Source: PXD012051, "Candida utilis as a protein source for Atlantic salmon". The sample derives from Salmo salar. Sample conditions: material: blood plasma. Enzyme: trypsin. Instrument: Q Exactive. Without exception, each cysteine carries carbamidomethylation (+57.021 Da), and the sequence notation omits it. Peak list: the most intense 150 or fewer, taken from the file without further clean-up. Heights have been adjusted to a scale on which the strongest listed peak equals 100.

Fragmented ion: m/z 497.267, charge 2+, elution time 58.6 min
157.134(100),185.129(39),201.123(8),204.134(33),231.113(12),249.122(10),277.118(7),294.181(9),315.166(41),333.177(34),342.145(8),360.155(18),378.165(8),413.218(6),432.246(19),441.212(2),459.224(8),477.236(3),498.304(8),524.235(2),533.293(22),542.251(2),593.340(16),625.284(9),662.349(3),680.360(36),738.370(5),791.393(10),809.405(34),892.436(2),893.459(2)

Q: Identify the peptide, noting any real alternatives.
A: ALEFTVEGK (near certain, 99%)

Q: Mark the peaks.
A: 204.134 -> y2+ | 333.177 -> y3+ | 432.246 -> y4+ | 533.293 -> y5+ | 680.360 -> y6+ | 809.405 -> y7+ | 185.129 -> b2+ | 315.166 -> y3-H2O+ | 662.349 -> y6-H2O+ | 791.393 -> y7-H2O+ | 157.134 -> a2+ | 201.123 -> int(TV) | 231.113 -> int(FT-H2O) | 249.122 -> int(FT) | 277.118 -> int(EF) | 360.155 -> int(EFT-H2O) | 378.165 -> int(EFT) | 477.236 -> int(EFTV)

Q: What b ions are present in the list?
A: b2.

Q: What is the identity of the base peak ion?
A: The peak at m/z 157.134 is the ion a2+, which here means the first 2 residues (AL), charge 1+, minus CO.